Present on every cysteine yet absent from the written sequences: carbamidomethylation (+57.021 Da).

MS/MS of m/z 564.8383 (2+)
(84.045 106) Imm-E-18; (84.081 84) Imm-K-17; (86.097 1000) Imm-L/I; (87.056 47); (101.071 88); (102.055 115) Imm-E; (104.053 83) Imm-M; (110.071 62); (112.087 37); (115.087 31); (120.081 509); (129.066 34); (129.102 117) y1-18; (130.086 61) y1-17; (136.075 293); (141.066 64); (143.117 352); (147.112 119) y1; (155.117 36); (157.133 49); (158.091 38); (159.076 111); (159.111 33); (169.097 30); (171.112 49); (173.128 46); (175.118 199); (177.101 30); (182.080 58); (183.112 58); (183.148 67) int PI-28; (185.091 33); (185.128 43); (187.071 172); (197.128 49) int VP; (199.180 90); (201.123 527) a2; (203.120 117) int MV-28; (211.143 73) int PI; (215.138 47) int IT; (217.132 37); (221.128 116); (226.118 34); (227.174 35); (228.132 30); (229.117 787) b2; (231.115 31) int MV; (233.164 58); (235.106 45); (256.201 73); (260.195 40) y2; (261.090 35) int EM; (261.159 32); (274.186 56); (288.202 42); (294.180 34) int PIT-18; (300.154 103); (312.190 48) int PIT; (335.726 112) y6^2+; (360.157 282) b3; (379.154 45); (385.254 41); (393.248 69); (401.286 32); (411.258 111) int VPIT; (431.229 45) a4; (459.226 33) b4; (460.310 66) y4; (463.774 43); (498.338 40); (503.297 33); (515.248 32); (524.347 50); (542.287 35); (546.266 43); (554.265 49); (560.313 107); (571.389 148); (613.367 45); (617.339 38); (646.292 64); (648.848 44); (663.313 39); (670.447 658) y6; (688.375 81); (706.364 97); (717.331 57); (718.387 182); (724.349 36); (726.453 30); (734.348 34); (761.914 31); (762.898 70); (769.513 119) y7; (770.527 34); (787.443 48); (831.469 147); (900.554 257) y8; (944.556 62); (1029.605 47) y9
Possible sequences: {"VEMVPITVIK": "99%"}
Modifications: none | Precursor error: -0.3 ppm | Share of listed intensity explained: 51% | Bonds covered: 7 of 9 | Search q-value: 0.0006 | Precursor neutral mass: 1127.662 Da

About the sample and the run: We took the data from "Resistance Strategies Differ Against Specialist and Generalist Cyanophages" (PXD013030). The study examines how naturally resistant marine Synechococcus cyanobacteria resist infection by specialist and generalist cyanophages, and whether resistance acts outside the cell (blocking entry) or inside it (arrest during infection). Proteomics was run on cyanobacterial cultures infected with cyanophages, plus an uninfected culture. Experimental condition: organism: Synechococcus; treatment: cyanophage infection. Proteins were proteolysed with trypsin. The instrument in this experiment was Q Exactive; ions were fragmented by HCD.